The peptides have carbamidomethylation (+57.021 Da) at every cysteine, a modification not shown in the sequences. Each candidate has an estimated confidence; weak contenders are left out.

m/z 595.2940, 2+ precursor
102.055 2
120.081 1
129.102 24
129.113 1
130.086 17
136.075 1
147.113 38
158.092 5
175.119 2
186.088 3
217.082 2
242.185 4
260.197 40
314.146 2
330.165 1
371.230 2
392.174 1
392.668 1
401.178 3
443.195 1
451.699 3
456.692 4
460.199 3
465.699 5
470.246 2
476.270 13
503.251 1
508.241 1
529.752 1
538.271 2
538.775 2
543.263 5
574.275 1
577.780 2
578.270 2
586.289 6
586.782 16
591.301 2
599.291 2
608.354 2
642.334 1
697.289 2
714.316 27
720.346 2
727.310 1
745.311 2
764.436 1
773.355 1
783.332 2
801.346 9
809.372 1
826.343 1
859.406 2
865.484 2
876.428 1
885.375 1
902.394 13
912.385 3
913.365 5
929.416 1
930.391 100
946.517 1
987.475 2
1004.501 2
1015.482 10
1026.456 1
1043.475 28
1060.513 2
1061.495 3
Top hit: NAQREDSEIK
Certainty: high
Runners-up: none close
Modified residues: none
Calculated mass: 1188.5735 Da
Mass error: -0.0 ppm
Neutral mass: 1188.573 Da
Residues the ladder does not order: none
Interpreted peaks:
930.39: b8
260.20: y2
147.11: y1
1043.48: b9
714.32: b6
129.10: y1-H2O
130.09: y1-NH3
586.78: precursor-NH3(2+)
902.39: a8
476.27: y4
1015.48: a9
801.35: b7
586.29: precursor-H2O(2+)
158.09: a2
465.70: b8(2+)
913.37: b8-NH3
242.19: y2-H2O
456.69: b8-H2O(2+)
186.09: b2
912.39: b8-H2O
401.18: b7(2+)
102.06: imm. E
1004.50: y8
217.08: int SE
783.33: b7-H2O
470.25: b4
599.29: b5
859.41: y7-NH3
697.29: b6-NH3
538.78: y9(2+) M+1
371.23: y3-H2O
538.27: y9(2+)
591.30: y5
314.15: b3
720.35: y6
987.48: y8-NH3
1026.46: b9-NH3
330.17: int SEI
574.28: y5-NH3
392.67: b7-NH3(2+)
129.11: imm. R
773.36: a7
392.17: b7-H2O(2+)

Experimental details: Peptide fragmentation: HCD. Origin: chemical peptide synthesis.